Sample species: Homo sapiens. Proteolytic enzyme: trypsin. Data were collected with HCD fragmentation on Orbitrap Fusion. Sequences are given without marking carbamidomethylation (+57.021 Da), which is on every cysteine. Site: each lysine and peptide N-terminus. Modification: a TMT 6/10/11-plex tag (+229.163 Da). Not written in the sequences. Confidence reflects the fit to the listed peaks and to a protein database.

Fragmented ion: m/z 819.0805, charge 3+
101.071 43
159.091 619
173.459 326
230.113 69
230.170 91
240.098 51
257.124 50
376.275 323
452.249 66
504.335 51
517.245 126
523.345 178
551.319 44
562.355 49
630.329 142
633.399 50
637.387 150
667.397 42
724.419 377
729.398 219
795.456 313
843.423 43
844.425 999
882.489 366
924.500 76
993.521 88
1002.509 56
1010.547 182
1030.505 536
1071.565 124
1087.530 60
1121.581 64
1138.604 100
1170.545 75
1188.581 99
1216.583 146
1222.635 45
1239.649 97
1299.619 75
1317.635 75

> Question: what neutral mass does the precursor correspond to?
With 1.00728 as the proton mass, (m/z − 1.00728) × 3 = 2454.220 Da.

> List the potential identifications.
DGDLVDWWTQQSASNFK (secure)

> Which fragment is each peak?
immonium Q (101.071), immonium W (159.091), int TQ (230.113), cleaved tag (230.170), int QQ (257.124), y1 (376.275), b3 (517.245), y2 (523.345), b4 (630.329), y3 (637.387), y4 (724.419), b5 (729.398), y5 (795.456), b6 (844.425), y6 (882.489), y7-NH3 (993.521), a7 (1002.509), y7 (1010.547), b7 (1030.505), y8-NH3 (1121.581), y8 (1138.604), a8 (1188.581), b8 (1216.583), y9-NH3 (1222.635), y9 (1239.649), b9-H2O (1299.619), b9 (1317.635)

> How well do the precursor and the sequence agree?
Computed m/z 819.0813, giving -1.0 ppm error.

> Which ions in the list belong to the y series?
y1, y2, y3, y4, y5, y6, y7, y8 and y9.

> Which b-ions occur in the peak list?
b3, b4, b5, b6, b7, b8 and b9.